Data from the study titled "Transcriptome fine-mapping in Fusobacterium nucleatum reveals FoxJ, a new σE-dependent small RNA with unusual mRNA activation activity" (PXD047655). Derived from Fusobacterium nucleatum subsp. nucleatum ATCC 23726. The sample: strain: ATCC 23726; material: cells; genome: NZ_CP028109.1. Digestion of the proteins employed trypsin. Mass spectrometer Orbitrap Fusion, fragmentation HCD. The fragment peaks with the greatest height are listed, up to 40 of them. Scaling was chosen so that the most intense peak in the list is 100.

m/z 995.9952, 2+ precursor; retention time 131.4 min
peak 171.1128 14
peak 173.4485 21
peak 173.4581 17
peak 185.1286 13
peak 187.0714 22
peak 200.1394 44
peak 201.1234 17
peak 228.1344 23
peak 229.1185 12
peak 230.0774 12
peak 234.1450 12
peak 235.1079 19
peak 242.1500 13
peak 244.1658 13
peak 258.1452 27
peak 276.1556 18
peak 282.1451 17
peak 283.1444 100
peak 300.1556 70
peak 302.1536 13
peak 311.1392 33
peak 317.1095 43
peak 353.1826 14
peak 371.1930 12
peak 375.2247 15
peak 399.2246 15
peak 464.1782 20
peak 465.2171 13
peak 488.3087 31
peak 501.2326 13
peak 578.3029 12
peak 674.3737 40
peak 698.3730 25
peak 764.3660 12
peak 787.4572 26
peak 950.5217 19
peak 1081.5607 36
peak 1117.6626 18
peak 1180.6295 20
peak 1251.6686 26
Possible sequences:
* YFSNDIAVMYLGELVEK (firm)
Modifications: none; Chemical formula: C92H139N19O28S; Calculated mass: 1989.9758 Da; Precursor error: +0.0 ppm; Bond coverage: 10 of 16; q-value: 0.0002; Protein: ABC transporter, ATP-binding protein (oppF4, D5RBU9); Protein's organism: Fusobacterium nucleatum; Precursor neutral mass: 1989.976 Da; Order not fixed by the main ion series: Y1-F2, S3-I6, G12-E13, E16-K17
Fragment matches: y2 276.1556 | y3 375.2247 | y4 488.3087 | y6 674.3737 | y7 787.4572 | y8 950.5217 | y9 1081.5607 | y10 1180.6295 | y11 1251.6686 | b2 311.1392 | y2-18 258.1452 | a2 283.1444 | internal AV 171.1128 | internal IA 185.1286 | internal GE 187.0714 | internal DI-28 201.1234 | internal DI 229.1185 | internal ND 230.0774 | internal FS 235.1079 | internal DIA 300.1556 | internal AVM 302.1536 | internal SND 317.1095 | internal DIAV 399.2246 | internal FSND 464.1782 | internal AVMY 465.2171